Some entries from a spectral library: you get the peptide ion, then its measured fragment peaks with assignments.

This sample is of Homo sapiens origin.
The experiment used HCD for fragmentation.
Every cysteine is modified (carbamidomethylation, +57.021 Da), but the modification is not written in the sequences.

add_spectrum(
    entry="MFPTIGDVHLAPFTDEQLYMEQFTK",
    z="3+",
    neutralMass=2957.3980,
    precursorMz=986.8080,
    mzs=[110.072,120.081,129.102,132.081,136.076,147.113,171.113,181.097,187.144,199.108,206.100,213.086,217.134,240.098,245.129,248.161,251.121,253.119,270.144,279.117,288.155,294.182,328.165,346.176,360.688,373.135,376.152,383.225,395.230,409.184,417.229,452.749,461.205,465.198,484.240,505.275,506.263,522.266,523.288,555.302,565.303,585.285,590.244,593.305,607.272,634.323,652.330,653.341,674.379,675.372,682.846,683.352,692.369,706.389,718.301,720.370,747.367,747.878,755.884,783.370,802.392,805.444,807.442,811.395,833.452,867.937,868.449,879.911,880.900,886.475,888.916,904.490,924.434,946.434,948.427,1049.511,1049.998,1059.521,1061.508,1099.034,1148.609,1170.557,1182.594,1185.048,1187.577,1242.095,1283.632,1292.143,1292.624,1297.605,1298.671,1299.701,1300.706,1316.623,1332.140,1340.664,1423.690,1431.646,1533.702,1776.796],
    intensities=[72,192,75,79,103,62,120,120,63,152,289,53,83,63,60,112,1000,30,49,220,50,114,60,48,158,31,61,35,197,30,110,125,124,66,118,49,53,141,186,73,30,61,31,163,30,31,191,61,30,60,130,144,54,70,137,191,138,102,141,331,71,30,46,270,221,87,98,60,62,73,185,600,53,729,102,56,66,302,82,62,90,55,104,100,120,102,31,31,85,57,98,272,409,74,79,258,46,62,51,101],
    annotation=["H immonium","F immonium","y1-H2O","","Y immonium","y1","IG internal","PT-H2O internal","","PT internal","","","FP-CO internal","","FP internal","y2","a2","","","b2","","","FPT-H2O internal","FPT internal","","DEQ internal","","","y3","GDVH internal","","","PFTD internal","","PTIGD internal","y4-H2O","y4-NH3","","y4","","","y9-H2O(2+)","PFTDE internal","","","y5-H2O","y5","","","","","","","","PFTDEQ internal","","","","","y6","","","","","","","","y14-H2O(2+)","","","y14(2+)","","y15(2+)","y7","","y17(2+)","","y8","","y18(2+)","","y9-NH3","b11","y20(2+)","y9","","y22-NH3(2+)","y22(2+)","","","","","","y10","y23-NH3(2+)","y23(2+)","","y11","","y14"]
)
Confidence: almost certain